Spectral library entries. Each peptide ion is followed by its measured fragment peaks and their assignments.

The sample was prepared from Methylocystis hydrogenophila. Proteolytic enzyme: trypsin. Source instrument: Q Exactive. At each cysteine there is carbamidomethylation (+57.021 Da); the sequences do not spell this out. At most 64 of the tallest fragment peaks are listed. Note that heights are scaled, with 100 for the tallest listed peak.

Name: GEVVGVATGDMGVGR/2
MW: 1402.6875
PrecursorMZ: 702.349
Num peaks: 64
129.102 8 int(VG-CO)
157.097 5 int(VG)
159.077 7 a2
171.149 8 int(VV-CO)
175.119 6 y1
185.165 51
187.071 43 b2
199.144 6 int(VV)
211.144 5
213.160 21
216.098 5
226.155 10
229.118 6 int(EV)
230.113 13 int(ATG)
232.140 9 y2
241.117 5
256.165 11 int(VVG)
258.145 12 a3
283.176 9
286.140 79 b3
315.166 6
327.238 3
329.182 4 int(GVAT)
340.186 7
343.161 16
345.140 6 int(ATGD)
357.211 7 a4
385.208 6 b4
388.230 8 y4
397.208 4
414.238 7
424.218 6 b5-H2O
439.257 3
442.229 16 b5
444.206 5
455.262 3
496.280 4
512.282 12
513.293 11
519.271 29 y5
541.299 6 b6
550.779 5 y12-H2O^2
634.296 5 y6
644.307 5
659.354 5
660.359 5
691.319 32 y7
746.383 11
747.386 15
792.366 44 y8
845.406 7
846.458 8
863.403 95 y9
962.473 23 y10
974.486 4
975.499 7
1001.485 5 y11-H2O
1006.396 4
1019.493 100 y11
1103.561 7
1118.563 26 y12
1173.551 6
1189.584 10
1190.586 46
Confidence in the match: very high